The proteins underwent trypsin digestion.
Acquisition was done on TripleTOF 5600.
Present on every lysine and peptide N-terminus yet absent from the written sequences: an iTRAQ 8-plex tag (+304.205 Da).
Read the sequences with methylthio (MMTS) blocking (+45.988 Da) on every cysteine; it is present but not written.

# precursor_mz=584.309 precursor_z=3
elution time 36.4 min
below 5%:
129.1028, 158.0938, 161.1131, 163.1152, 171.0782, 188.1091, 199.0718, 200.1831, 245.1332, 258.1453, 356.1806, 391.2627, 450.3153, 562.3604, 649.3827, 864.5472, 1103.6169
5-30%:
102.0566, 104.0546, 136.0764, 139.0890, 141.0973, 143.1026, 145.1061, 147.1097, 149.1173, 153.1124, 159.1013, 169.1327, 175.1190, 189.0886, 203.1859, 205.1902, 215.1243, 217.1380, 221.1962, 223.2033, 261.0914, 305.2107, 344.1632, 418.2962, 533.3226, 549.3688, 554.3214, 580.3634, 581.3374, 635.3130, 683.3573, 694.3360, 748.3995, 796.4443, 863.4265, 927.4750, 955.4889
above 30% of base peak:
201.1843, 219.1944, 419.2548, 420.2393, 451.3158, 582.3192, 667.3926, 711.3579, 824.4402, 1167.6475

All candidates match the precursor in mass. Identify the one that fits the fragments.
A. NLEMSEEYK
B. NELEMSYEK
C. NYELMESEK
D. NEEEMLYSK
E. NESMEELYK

C; NYELMESEK. Series b and y, matched ions: 2 for A, 3 for B, 10 for C, 2 for D and 2 for E.

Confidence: 99%
Annotated peaks:
711.3579 → b3
419.2548 → b1
451.3158 → y1
824.4402 → b4
582.3192 → b2
667.3926 → y3
554.3214 → a2
136.0764 → imm. Y
796.4443 → y4
104.0546 → imm. M
305.2107 → whole tag
261.0914 → internal-ME
955.4889 → b5
580.3634 → y2
683.3573 → a3
694.3360 → b3-NH3
217.1380 → internal-LM-CO
927.4750 → y5
649.3827 → y3-H2O
562.3604 → y2-H2O
391.2627 → a1
245.1332 → internal-LM